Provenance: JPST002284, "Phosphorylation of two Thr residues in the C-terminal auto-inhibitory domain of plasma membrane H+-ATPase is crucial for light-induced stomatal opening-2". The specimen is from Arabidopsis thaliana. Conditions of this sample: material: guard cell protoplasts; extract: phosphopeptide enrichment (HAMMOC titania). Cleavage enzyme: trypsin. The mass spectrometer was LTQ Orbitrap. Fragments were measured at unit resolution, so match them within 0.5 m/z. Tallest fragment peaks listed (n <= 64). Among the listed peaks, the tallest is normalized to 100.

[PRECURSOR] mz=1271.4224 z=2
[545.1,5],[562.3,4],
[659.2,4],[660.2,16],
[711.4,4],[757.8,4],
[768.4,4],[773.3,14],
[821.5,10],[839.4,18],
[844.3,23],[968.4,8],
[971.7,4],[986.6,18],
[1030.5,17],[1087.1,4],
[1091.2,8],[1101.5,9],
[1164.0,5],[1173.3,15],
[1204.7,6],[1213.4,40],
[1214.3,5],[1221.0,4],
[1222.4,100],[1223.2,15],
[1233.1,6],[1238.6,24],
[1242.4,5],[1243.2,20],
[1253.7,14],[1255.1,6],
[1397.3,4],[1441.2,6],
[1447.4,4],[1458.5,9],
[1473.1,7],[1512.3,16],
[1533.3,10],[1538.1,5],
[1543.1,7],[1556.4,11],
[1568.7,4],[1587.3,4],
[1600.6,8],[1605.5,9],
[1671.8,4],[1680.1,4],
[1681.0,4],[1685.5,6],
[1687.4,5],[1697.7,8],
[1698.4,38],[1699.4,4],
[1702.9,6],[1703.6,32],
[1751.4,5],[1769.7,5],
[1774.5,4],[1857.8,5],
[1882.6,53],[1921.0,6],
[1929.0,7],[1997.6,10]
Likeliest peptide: YQLDM[+15.9949]TAFDS[+79.9663]EDGEALDDDS[+79.9663]E (0.99)
PTMs: oxidation on M5, phosphorylation on S10 and phosphorylation on S20 | Mass error: -1.5 ppm | Explained intensity: 62% | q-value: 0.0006 | Measured neutral mass: 2540.830 Da | Order not shown by the fragments: Y1-T6, S10-E11, G13-E14, D18-E21
Ions assigned:
1222.4  p-98^2
1882.6  b16
1698.4  b14
1703.6  y14
844.3  y7
839.4  b7
986.6  b8
1030.5  y9
660.2  y5
1512.3  b12
773.3  y6
1556.4  y13
821.5  b7-18
1997.6  b17
1101.5  b9
1605.5  y14-98
1458.5  y13-98
1600.6  b14-98
968.4  b8-18
1685.5  y14-18
545.1  y4
1857.8  y16-18
1769.7  b15
1699.4  b14 13C
562.3  y5-98
1774.5  y15
768.4  b6
1397.3  b11
1671.8  b15-98